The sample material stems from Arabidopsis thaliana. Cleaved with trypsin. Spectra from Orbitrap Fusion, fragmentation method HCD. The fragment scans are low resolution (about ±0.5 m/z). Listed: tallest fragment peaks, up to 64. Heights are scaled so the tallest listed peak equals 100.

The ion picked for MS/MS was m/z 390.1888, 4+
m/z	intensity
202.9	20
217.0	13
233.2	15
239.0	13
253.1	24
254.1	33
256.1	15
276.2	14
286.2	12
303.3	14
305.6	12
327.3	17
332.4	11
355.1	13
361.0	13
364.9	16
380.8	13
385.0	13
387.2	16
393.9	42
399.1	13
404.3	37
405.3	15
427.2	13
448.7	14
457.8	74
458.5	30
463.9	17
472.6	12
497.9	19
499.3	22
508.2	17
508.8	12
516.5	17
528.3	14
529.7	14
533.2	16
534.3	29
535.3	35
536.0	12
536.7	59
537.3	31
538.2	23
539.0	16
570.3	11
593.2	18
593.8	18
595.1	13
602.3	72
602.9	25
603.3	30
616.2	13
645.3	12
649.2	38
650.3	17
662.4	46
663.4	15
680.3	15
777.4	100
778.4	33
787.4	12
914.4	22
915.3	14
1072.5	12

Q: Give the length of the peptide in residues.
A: 14 residues.

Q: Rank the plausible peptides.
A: TPGVMGTHDEETRK (prob. 0.99)

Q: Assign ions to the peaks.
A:
* 202.9 = y3++
* 256.1 = b3+
* 286.2 = y2-NH3+
* 303.3 = y2+
* 355.1 = b4+
* 387.2 = y3-NH3+
* 404.3 = y3+
* 448.7 = b9++ or y7-H2O++
* 457.8 = y7++
* 508.2 = y8++
* 533.2 = y4+
* 536.7 = y9++
* 602.3 = y10++
* 662.4 = y5+
* 663.4 = y5+ 13C
* 680.3 = y12++
* 777.4 = y6+
* 778.4 = y6+ 13C
* 914.4 = y7+
* 915.3 = y7+ 13C
* 1072.5 = y9+

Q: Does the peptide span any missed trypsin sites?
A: 1 missed, following R13.

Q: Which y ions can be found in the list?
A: y2, y3, y4, y5, y6, y7, y8, y9, y10 and y12.